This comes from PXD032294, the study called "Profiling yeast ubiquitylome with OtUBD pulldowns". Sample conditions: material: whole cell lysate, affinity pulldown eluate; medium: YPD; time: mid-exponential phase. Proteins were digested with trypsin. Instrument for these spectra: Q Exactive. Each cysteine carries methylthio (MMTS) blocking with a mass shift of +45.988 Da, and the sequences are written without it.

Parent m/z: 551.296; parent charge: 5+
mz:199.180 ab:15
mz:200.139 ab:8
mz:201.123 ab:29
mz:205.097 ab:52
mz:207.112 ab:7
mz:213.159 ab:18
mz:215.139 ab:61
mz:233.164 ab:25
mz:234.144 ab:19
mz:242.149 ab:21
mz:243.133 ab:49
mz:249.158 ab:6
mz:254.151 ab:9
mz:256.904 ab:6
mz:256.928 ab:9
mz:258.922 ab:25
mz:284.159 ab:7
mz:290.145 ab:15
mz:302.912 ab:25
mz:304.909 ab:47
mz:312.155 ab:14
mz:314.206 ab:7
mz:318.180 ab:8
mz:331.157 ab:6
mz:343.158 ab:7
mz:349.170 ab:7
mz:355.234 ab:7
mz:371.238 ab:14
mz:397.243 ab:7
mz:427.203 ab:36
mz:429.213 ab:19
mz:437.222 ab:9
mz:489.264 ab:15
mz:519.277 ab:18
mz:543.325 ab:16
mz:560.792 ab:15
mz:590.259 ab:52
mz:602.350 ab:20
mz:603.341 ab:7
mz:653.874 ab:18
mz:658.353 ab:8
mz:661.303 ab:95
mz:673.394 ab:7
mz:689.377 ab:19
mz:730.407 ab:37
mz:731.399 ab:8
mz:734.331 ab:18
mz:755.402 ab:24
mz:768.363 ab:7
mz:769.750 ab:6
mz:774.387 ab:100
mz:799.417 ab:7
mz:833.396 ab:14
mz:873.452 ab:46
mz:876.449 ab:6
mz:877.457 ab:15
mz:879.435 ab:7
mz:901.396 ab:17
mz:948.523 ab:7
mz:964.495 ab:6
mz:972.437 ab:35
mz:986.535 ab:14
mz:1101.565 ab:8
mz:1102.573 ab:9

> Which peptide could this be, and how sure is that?
1. GFLESLIQLHQQKEDIVLAYHDR, 99%

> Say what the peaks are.
b2: 205.097
y2: 290.145
SLI internal: 314.206
b3: 318.180
y5^2: 331.157
LIQ internal: 355.234
y3: 427.203
b4-H2O: 429.213
y4: 590.259
y5: 661.303
y6: 774.387
y7: 873.452
y14^2: 876.449
y8: 986.535
y9: 1101.565
y9 isotope: 1102.573

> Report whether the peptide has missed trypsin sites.
Yes: after K13 (1 in all).

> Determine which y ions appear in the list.
y2, y3, y4, y5, y6, y7, y8, y9 and y14.

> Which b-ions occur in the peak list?
b2 and b3.

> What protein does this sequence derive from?
Phosphoribosylformylglycinamidine synthase (ADE6, P38972), residues 909 to 931.